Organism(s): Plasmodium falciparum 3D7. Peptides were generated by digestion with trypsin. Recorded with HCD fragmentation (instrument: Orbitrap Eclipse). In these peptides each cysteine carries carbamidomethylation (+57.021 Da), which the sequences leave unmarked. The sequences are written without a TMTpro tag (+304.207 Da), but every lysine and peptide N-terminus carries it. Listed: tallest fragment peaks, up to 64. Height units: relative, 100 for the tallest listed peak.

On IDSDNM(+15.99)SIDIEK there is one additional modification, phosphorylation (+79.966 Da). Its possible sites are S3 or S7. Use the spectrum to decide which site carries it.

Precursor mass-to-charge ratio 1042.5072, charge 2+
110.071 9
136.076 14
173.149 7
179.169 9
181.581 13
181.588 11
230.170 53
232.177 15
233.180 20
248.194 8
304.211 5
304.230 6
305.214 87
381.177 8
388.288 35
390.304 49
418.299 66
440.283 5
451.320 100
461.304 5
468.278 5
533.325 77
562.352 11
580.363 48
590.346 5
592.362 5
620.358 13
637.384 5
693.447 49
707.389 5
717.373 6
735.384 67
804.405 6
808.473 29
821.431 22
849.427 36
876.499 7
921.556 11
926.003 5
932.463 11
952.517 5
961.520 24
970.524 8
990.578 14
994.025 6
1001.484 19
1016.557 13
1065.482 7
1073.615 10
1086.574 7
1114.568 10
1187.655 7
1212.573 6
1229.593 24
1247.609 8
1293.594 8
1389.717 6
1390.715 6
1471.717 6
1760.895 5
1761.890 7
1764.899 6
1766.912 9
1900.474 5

The modification lies on S7, hence IDSDNM(+15.99)S(+79.97)IDIEK. Putting the modification on S7 matches b3+ at 620.358, b4+ at 735.384 and b5+ at 849.427; putting it on S3 does not.

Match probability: 0.99
Assignments: 305.214 [whole tag], 390.304 [a1+], 418.299 [b1+], 451.320 [y1+], 533.325 [b2+], 562.352 [y2-H2O+], 580.363 [y2+], 592.362 [a3+], 620.358 [b3+], 693.447 [y3+], 707.389 [a4+], 717.373 [b4-H2O+], 735.384 [b4+], 808.473 [y4+], 821.431 [a5+], 849.427 [b5+], 921.556 [y5+], 932.463 [b6-CH4SO+], 990.578 [y6-H3PO4+], 1065.482 [b7-H3PO4+], 1293.594 [b9-H3PO4+]